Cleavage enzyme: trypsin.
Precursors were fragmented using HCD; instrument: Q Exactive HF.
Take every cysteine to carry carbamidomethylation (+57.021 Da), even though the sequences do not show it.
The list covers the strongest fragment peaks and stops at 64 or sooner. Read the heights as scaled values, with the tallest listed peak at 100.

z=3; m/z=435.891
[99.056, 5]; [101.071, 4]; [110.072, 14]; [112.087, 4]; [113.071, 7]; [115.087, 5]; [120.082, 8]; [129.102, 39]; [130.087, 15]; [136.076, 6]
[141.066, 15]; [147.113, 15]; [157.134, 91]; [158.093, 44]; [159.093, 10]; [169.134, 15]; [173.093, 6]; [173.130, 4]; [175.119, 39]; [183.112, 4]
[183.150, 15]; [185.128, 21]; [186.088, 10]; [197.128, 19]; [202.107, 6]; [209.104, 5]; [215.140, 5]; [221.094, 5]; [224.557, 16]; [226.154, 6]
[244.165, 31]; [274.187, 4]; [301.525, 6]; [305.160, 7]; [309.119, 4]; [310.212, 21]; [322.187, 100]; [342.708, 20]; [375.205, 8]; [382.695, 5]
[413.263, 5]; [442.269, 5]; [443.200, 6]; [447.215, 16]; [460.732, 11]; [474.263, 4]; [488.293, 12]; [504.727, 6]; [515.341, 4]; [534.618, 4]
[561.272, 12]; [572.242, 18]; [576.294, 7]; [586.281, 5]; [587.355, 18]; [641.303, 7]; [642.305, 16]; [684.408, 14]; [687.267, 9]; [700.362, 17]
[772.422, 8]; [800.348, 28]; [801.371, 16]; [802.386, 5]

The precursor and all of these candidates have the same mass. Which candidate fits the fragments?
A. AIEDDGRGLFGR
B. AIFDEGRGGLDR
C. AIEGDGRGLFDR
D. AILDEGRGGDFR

D

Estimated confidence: 0.99
Peak labels: 175.119 [y1 +R], 322.187 [y2 +F], 382.695 [y7^2], 447.215 [y8^2 +E], 504.727 [y9^2 +D], 561.272 [y10^2 +L], 185.128 [b2 +AI], 158.093 [y1-NH3], 305.160 [y2-NH3], 157.134 [a2], 112.087 [R-NH3 immonium], 120.082 [F immonium]